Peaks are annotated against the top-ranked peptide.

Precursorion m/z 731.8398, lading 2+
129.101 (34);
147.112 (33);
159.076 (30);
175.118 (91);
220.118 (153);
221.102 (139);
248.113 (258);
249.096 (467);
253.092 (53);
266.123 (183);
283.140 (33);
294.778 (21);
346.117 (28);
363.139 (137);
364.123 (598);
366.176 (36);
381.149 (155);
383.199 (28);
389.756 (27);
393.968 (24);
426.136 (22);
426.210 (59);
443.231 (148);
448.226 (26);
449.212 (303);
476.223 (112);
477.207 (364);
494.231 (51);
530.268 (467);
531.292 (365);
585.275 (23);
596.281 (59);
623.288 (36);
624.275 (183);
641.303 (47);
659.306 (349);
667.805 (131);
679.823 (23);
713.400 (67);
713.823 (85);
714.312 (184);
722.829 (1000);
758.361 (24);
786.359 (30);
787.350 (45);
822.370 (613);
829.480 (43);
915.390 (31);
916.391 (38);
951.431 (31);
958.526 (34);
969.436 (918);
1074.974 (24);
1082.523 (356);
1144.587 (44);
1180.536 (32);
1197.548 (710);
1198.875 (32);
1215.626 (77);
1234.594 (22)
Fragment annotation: {"175.118": "y(1)", "248.113": "b(2)-H2O", "249.096": "b(2)-NH3", "253.092": "int. HD", "266.123": "b(2)", "363.139": "b(3)-H2O", "364.123": "b(3)-NH3", "366.176": "int. HDI", "381.149": "b(3)", "426.210": "y(4)-NH3", "443.231": "y(4)", "476.223": "b(4)-H2O", "477.207": "b(4)-NH3", "494.231": "b(4)", "530.268": "y(5)", "623.288": "b(5)-H2O", "624.275": "b(5)-NH3", "641.303": "b(5)", "659.306": "y(6)", "667.805": "y(11)^2+", "722.829": "precursor-H2O^2+", "786.359": "b(6)-H2O", "822.370": "y(7)", "915.390": "b(7)-H2O", "951.431": "y(8)-H2O", "969.436": "y(8)", "1082.523": "y(9)", "1197.548": "y(10)"}
Candidate sequences: {"QHDIFYESPNGR": "secure, 99%"}
Molecular formula: C64H91N19O21 | Theoretical neutral mass: 1461.6637 Da | Cleavages seen: 9 of 11 | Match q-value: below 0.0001 | From protein: CYTH domain-containing protein (CELE_F35D11.4, Q20034) | Protein positions: 34-45 | Precursor neutral mass: 1461.665 Da

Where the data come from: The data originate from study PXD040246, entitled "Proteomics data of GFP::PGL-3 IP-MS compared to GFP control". The biological material was derived from Caenorhabditis elegans. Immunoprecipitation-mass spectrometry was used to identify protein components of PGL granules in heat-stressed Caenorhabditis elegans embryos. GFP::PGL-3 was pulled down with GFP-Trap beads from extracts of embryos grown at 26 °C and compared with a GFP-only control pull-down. Conditions of this sample: material: embryos; treatment: heat stress (26 °C); extract: GFP-Trap immunoprecipitation. Peptides were produced with trypsin as the protease. Fragmentation by HCD; spectra measured on Orbitrap Exploris 480.